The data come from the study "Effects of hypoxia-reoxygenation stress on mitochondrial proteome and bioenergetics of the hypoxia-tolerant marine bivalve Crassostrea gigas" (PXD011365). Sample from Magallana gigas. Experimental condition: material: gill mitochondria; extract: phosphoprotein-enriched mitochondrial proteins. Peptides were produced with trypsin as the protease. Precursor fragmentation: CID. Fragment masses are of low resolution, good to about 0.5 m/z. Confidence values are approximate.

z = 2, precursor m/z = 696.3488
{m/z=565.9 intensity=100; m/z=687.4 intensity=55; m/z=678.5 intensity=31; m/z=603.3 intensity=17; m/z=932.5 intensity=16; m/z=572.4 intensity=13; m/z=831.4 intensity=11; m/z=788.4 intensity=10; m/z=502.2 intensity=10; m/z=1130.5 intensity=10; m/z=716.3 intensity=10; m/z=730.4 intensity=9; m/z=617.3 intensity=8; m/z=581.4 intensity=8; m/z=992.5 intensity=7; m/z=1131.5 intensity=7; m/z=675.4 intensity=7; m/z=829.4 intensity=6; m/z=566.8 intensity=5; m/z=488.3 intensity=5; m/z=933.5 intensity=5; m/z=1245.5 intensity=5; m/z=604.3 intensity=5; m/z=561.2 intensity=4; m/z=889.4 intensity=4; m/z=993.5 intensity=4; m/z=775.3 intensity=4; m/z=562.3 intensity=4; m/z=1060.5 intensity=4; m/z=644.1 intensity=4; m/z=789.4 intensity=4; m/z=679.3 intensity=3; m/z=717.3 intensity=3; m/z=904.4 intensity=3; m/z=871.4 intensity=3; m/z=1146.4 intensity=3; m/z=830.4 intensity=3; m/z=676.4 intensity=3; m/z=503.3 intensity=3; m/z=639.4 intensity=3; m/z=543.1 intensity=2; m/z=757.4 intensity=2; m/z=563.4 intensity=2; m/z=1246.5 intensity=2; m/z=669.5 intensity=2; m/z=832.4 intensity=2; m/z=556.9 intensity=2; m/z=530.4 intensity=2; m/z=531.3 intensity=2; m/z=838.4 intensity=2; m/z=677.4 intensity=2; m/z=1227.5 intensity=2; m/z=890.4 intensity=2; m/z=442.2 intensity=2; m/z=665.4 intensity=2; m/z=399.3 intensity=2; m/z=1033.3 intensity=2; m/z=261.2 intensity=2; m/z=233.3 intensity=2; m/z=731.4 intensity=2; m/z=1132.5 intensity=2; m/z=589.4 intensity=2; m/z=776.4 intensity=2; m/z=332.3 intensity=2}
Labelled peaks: 488.3 = y4, 617.3 = y5, 730.4 = y6, 831.4 = y7, 932.5 = y8, 1060.5 = y9, 581.4 = y10^2+, 561.2 = b5, 775.3 = b7, 904.4 = b8, 1146.4 = b10, 1245.5 = b11, 572.4 = y10-H2O^2+, 543.1 = b5-H2O, 644.1 = b6-H2O, 757.4 = b7-H2O, 687.4 = precursor-H2O^2+, 731.4 = y6 M+1, 776.4 = b7 M+1, 832.4 = y7 M+1, 933.5 = y8 M+1, 1246.5 = b11 M+1
Peptide call: DDTQTTLEEIVK, 99%
Elemental formula: C58H98N14O25 | Monoisotopic mass: 1390.6828 Da | Error: +0.2 ppm | Bonds covered: 9 of 11 | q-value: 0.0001